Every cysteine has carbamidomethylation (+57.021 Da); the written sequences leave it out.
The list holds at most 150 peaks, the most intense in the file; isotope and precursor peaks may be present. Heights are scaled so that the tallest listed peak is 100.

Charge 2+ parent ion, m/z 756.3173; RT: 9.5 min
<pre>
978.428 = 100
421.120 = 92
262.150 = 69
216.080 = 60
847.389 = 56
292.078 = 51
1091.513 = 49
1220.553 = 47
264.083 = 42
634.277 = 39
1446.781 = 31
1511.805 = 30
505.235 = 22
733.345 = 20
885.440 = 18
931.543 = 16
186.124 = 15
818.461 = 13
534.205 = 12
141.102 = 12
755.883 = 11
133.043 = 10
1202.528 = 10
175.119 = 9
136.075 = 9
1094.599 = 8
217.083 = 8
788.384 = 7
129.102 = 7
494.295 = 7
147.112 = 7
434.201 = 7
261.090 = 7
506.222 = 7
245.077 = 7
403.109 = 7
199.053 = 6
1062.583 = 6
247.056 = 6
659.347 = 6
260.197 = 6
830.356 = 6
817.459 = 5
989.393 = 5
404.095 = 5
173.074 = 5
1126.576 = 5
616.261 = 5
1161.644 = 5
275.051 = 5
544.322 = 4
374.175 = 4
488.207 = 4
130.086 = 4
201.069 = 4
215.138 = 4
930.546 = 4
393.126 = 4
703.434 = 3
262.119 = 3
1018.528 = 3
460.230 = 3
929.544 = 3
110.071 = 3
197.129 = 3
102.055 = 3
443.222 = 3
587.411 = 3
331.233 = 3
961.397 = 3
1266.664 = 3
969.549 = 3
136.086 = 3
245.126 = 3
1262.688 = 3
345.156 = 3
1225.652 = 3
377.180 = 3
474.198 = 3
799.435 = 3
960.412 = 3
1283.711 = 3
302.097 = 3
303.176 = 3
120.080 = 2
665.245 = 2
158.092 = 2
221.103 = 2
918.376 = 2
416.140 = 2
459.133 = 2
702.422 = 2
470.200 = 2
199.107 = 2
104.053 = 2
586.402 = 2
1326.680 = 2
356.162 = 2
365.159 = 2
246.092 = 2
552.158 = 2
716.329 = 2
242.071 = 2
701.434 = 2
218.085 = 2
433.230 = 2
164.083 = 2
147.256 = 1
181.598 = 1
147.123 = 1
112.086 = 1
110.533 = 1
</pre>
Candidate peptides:
#1 CMEIMNVEAGDSR	0.99
Formula: C58H98N18O23S3
Calculated monoisotopic mass: 1510.6214 Da
Matched intensity: 60%
Bond coverage: 11 of 12
Measured neutral mass: 1510.620 Da
Order not shown by the fragments: C1-M2
Fragment annotation: immonium E = 102.06 | immonium M = 104.05 | immonium R-NH3 = 112.09 | a1 = 133.04 | y1-NH3 = 158.09 | y1 = 175.12 | y2-NH3 = 245.13 | MN internal = 246.09 | ME internal = 261.09 | y2 = 262.15 | a2 = 264.08 | b2 = 292.08 | MNV internal = 345.16 | MEI-H2O internal = 356.16 | MEI internal = 374.18 | y3 = 377.18 | a3 = 393.13 | b3-H2O = 403.11 | b3 = 421.12 | y4 = 434.20 | MNVE internal = 474.20 | y5-NH3 = 488.21 | y5 = 505.24 | b4 = 534.21 | y6-H2O = 616.26 | y6 = 634.28 | b5 = 665.25 | y7 = 733.35 | y8-NH3 = 830.36 | y8 = 847.39 | y9-H2O = 960.41 | y9-NH3 = 961.40 | y9 = 978.43 | b8-H2O = 989.39 | y10 = 1091.51 | y11 = 1220.55

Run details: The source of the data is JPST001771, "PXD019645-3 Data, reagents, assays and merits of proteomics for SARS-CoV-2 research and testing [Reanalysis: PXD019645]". Experimental condition: material: cells. Digestion protease: trypsin. Which instrument? Orbitrap Fusion Lumos.